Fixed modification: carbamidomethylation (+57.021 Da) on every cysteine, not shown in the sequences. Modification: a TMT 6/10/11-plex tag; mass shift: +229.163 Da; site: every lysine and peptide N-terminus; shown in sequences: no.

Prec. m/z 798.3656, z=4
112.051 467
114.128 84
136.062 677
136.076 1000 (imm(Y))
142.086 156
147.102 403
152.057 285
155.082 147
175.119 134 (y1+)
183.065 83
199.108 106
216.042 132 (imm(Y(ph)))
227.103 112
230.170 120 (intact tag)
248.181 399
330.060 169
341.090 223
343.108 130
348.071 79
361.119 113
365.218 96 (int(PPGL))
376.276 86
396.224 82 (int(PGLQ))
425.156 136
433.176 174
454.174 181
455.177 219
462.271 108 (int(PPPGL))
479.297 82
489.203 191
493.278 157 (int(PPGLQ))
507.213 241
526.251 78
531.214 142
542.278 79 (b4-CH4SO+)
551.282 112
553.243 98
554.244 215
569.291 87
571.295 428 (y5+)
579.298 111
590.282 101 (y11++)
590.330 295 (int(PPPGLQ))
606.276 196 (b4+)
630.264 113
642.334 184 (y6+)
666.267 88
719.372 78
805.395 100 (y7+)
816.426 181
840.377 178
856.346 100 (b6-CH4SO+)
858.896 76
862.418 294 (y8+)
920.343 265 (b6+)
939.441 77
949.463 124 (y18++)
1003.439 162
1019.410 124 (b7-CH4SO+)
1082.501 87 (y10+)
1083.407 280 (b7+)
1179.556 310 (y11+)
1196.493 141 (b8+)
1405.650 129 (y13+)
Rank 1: GGM(+15.99)DY(+79.97)AYIPPPGLQPEPGYGYAPNQGR, good, 85% / GGM(+15.99)DYAY(+79.97)IPPPGLQPEPGYGYAPNQGR, speculative, 5%
The doubt is over which residue is modified.
Elemental formula: C138[13C]4H206N34[15N]O45PS
Calculated monoisotopic mass: 3189.4470 Da
Precursor error: -4.3 ppm
Explained intensity: 43%
Bonds covered: 13 of 26
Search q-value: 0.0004
Measured neutral mass: 3189.433 Da

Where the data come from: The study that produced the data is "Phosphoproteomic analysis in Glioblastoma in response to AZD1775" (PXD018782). The sample comes from Homo sapiens. Cleaved with trypsin. Acquired with HCD fragmentation.